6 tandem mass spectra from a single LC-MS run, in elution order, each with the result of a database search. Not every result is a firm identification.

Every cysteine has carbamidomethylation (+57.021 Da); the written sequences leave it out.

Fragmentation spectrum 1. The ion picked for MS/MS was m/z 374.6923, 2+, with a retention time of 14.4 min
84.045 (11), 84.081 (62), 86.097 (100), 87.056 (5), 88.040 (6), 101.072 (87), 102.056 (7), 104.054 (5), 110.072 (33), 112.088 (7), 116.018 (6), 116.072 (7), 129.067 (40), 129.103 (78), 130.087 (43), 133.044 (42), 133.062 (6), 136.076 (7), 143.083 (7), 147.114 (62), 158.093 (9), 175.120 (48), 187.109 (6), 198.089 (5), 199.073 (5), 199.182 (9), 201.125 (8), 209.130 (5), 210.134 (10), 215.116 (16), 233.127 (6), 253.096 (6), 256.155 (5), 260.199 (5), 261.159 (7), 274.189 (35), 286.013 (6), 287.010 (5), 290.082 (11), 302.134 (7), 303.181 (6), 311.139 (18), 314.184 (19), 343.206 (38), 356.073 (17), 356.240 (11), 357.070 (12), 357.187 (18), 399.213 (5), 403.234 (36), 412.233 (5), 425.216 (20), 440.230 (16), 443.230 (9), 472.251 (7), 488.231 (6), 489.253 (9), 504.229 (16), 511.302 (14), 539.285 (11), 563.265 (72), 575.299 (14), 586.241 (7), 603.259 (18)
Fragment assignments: -
Likeliest peptide: no reliable match

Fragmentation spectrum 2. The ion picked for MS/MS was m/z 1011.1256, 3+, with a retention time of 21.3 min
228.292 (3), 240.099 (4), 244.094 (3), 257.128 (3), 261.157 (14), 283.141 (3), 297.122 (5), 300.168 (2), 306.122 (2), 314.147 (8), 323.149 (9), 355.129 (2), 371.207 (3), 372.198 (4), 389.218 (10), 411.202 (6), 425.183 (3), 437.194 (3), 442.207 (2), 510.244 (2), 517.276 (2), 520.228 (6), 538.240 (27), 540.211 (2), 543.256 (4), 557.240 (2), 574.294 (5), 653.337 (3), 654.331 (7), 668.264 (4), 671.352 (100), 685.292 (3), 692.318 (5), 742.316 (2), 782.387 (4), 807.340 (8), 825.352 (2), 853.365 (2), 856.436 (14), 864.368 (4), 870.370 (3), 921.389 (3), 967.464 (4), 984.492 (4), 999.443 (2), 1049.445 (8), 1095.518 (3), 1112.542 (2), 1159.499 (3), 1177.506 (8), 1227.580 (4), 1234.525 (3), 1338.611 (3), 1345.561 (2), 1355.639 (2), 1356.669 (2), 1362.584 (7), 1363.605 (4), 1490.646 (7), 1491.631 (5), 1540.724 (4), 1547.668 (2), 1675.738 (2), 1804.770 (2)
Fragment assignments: -
Likeliest peptide: no peptide assigned

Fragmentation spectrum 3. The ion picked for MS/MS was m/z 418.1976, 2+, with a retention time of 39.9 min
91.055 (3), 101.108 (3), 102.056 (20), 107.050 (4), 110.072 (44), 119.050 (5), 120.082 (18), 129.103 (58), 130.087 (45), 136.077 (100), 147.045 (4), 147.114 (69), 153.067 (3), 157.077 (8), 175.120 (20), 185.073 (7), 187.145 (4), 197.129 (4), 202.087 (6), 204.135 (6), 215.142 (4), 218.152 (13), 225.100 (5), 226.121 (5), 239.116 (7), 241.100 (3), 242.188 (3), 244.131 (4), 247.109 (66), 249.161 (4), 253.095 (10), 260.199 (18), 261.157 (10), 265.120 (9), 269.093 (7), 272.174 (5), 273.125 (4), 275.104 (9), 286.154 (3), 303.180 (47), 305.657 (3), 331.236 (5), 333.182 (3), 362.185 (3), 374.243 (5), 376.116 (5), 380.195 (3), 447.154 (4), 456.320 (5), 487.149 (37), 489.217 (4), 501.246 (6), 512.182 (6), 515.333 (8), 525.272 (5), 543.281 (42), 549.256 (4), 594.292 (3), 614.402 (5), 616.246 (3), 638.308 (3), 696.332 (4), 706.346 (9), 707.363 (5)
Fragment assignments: -
Likeliest peptide: unassigned

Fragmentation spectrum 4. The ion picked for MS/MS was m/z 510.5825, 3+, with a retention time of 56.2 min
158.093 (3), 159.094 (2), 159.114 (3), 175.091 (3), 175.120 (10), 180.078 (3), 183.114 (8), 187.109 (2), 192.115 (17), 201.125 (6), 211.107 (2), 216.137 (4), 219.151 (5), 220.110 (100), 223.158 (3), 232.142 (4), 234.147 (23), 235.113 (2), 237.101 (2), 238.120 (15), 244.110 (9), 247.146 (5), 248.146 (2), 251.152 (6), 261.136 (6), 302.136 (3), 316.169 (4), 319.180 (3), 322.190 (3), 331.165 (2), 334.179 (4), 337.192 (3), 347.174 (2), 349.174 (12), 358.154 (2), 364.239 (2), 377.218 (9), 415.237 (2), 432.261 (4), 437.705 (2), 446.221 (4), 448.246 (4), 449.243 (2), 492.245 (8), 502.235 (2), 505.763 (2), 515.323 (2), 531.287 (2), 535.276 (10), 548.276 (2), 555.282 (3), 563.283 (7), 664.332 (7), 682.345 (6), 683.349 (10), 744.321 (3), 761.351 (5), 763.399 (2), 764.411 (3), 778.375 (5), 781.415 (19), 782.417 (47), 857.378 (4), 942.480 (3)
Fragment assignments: -
Likeliest peptide: no reliable match

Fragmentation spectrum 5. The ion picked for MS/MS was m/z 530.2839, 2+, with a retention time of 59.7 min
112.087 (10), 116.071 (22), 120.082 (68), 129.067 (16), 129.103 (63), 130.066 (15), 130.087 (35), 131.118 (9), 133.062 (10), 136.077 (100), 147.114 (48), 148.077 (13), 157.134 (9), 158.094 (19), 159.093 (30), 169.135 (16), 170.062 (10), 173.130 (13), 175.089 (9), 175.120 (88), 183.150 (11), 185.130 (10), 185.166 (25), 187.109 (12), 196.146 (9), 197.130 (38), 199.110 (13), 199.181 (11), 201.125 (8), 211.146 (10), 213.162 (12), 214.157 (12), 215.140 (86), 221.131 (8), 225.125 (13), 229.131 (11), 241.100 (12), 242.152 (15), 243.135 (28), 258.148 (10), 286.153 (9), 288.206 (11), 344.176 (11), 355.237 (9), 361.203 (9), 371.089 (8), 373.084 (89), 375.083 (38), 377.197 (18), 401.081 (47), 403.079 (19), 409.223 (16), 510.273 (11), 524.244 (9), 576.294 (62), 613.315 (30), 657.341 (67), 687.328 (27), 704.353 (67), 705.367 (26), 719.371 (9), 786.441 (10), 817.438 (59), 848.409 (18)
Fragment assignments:
112.087: R-NH3 immonium
158.094: y1-NH3
159.093: W immonium
175.120: y1
215.140: a2
225.125: b2-H2O
243.135: b2
344.176: y2-NH3
355.237: int. IIQ
361.203: y2
409.223: y6++
576.294: y4
687.328: y5-NH3
704.353: y5
817.438: y6
Likeliest peptide: EIIQSQWR 0.90

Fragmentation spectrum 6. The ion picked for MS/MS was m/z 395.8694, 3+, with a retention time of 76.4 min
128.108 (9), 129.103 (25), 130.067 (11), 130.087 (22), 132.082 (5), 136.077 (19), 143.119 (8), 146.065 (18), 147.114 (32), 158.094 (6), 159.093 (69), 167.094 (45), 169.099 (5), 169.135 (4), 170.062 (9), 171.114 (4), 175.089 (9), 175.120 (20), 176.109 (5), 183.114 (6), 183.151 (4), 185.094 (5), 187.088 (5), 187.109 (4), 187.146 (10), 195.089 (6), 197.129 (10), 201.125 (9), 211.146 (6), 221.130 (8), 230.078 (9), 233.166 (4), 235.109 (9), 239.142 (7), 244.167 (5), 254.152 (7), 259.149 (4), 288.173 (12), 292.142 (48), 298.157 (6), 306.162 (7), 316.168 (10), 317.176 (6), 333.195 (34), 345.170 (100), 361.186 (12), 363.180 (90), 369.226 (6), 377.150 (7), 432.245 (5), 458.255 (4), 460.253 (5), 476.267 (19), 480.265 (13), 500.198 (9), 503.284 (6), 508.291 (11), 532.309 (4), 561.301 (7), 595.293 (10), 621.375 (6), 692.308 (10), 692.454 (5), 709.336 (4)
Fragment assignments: -
Likeliest peptide: unknown

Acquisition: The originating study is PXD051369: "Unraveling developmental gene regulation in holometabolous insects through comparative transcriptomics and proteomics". Source species: Bombyx mori. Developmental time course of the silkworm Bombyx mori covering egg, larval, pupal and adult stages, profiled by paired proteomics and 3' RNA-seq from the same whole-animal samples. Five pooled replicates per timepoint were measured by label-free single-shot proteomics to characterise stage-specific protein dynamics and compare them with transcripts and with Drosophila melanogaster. Sample details: material: whole animal; time: egg, freshly laid (white); stage: egg. Digested with trypsin. MS instrument: Orbitrap Exploris 480 | fragmentation: HCD.